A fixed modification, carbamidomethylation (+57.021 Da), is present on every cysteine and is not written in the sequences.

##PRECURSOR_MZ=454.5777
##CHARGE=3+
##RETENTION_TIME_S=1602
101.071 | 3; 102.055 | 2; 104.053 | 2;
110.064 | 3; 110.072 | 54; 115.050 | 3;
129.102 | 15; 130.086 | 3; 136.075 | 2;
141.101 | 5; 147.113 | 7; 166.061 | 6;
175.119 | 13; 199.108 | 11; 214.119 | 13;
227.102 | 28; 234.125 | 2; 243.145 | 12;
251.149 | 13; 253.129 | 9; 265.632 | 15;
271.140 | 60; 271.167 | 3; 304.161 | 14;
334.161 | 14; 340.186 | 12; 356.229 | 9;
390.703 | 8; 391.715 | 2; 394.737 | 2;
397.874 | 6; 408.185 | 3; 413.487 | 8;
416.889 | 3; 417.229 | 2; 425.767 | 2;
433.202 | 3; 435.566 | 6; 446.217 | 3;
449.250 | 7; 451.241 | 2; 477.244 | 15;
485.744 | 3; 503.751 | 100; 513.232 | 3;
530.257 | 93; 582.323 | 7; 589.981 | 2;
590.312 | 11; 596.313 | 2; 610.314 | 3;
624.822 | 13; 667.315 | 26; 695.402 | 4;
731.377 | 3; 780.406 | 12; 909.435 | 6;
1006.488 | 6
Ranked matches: {"IK(+114.04)PEIHPEER": 0.99}
Molecular formula: C59H96N18O19
Theoretical neutral mass: 1360.7099 Da
Precursor mass error: +1.0 ppm
Explained intensity: 69%
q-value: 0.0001
Protein match: Cold shock domain-containing protein E1 (Csde1, Q91W50)
Species: Mus musculus
Neutral mass: 1360.711 Da
Residues the ladder does not order: none
Peak labels: 102.06 = imm(E) | 110.07 = imm(H) | 175.12 = y1 | 199.11 = internal-PE-CO | 227.10 = internal-PE | 251.15 = internal-IH | 265.63 = y4²⁺ | 304.16 = y2 | 334.16 = y5²⁺ | 340.19 = internal-PEI | 356.23 = b2 | 390.70 = y6²⁺ | 433.20 = y3 | 446.22 = y7-H2O²⁺ | 477.24 = internal-PEIH | 503.75 = y8²⁺ | 513.23 = y4-NH3 | 530.26 = y4 | 582.32 = b4 | 624.82 = y9²⁺ | 667.32 = y5 | 695.40 = b5 | 780.41 = y6 | 909.44 = y7 | 1006.49 = y8

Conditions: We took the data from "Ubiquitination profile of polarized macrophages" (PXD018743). The sample originates from Mus musculus. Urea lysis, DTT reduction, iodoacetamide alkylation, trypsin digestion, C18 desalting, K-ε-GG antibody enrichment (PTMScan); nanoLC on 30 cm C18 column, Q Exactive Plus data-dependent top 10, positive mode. Sample details: material: macrophages; treatment: interleukin-4; extract: K-ε-GG ubiquitin remnant peptide enrichment. The proteins had been digested by trypsin. The data were collected using HCD fragmentation.